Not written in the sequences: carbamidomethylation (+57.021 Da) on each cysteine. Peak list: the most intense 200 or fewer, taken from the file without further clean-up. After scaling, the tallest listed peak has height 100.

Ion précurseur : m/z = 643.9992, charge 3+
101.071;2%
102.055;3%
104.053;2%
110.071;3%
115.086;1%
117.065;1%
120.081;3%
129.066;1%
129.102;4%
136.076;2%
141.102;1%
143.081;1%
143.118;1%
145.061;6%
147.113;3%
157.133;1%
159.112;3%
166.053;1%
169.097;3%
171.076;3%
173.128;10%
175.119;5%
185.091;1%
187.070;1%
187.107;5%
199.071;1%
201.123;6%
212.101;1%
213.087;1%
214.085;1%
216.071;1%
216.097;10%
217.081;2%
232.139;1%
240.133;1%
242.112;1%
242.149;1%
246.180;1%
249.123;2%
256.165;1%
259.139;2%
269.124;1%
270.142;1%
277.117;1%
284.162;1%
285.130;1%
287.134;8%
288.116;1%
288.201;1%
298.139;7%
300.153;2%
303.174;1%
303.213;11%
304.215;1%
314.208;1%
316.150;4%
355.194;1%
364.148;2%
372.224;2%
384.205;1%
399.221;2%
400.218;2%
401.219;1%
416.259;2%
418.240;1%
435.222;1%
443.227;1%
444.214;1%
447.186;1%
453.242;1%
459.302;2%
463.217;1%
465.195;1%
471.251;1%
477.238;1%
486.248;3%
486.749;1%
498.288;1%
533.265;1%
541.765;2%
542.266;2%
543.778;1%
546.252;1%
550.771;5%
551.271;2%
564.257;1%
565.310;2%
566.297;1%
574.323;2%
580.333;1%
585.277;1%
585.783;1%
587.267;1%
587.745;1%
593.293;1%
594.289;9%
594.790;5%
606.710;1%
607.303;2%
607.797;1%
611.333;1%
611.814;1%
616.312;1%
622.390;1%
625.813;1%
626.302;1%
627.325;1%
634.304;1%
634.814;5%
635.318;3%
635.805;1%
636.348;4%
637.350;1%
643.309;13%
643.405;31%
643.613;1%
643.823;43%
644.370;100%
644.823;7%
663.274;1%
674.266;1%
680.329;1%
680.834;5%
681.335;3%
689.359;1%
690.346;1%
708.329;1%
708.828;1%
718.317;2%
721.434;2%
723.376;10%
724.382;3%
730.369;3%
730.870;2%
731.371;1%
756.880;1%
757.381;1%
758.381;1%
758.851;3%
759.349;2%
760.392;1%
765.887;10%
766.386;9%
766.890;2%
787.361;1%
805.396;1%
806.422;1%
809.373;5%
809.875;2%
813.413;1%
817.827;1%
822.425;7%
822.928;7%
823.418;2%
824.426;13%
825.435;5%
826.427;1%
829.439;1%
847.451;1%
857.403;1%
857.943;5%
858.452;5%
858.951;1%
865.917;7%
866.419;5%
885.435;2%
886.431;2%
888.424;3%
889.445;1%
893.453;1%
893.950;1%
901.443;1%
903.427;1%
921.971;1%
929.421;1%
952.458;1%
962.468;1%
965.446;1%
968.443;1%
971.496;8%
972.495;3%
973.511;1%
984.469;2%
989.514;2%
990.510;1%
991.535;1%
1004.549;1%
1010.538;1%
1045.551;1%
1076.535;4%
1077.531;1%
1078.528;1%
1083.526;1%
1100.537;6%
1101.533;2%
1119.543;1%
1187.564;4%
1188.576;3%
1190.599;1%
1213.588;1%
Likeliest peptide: SGAALAVFHSTGAADDGVRK
Reliability: 0.99
Runners-up: n/a
PTMs: none
Cleavages seen: 16 of 19
Order not fixed by the main ion series: T11-A13, G17-V18
Annotation:
* 110.071 = immonium H
* 117.065 = a2
* 120.081 = immonium F
* 129.102 = y1-H2O
* 145.061 = b2
* 147.113 = y1
* 216.097 = b3
* 256.165 = int(AAL)
* 259.139 = a4
* 269.124 = b4-H2O
* 287.134 = b4
* 303.213 = y2
* 304.215 = y2 13C
* 372.224 = a5
* 384.205 = int(VFH)
* 400.218 = b5
* 401.219 = b5 13C
* 453.242 = b6-H2O
* 459.302 = y4
* 471.251 = b6
* 486.248 = y10-H2O++
* 486.749 = y10-H2O++ 13C
* 574.323 = y5
* 607.303 = y12++
* 680.834 = y13++
* 681.335 = y13++ 13C
* 689.359 = y6
* 730.369 = y14++
* 730.870 = y14++ 13C
* 731.371 = y14++ 13C2
* 756.880 = y15-H2O++
* 757.381 = y15-NH3++
* 760.392 = y7
* 765.887 = y15++
* 766.386 = y15++ 13C
* 766.890 = y15++ 13C2
* 805.396 = b18-H2O++
* 813.413 = y8-H2O
* 822.425 = y16++
* 822.928 = y16++ 13C
* 857.943 = y17++
* 858.452 = y17++ 13C
* 858.951 = y17++ 13C2
* 893.453 = y18++
* 893.950 = y18++ 13C
* 921.971 = y19++
* 971.496 = y10-H2O
* 972.495 = y10-H2O 13C
* 989.514 = y10
* 990.510 = y10 13C
* 1076.535 = y11
* 1077.531 = y11 13C
* 1078.528 = y11 13C2
* 1213.588 = y12
Likely also present: VSEFTSAFDKR, charge 2, m/z 643.82; its peaks: y1 175.119, b2 187.107, b3 316.150, y3 418.240, b4 463.217, y4 565.310, y5 636.348, y6 723.376, y7 824.426, y9 1100.537, y10 1187.564

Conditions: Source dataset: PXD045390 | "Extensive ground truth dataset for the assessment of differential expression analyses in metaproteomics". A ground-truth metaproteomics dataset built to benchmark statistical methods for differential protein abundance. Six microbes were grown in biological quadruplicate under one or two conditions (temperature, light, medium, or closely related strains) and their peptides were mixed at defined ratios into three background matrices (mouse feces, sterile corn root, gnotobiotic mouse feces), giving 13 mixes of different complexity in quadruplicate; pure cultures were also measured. The proteins had been digested by trypsin. Spectra from Orbitrap Exploris 480, fragmentation method HCD.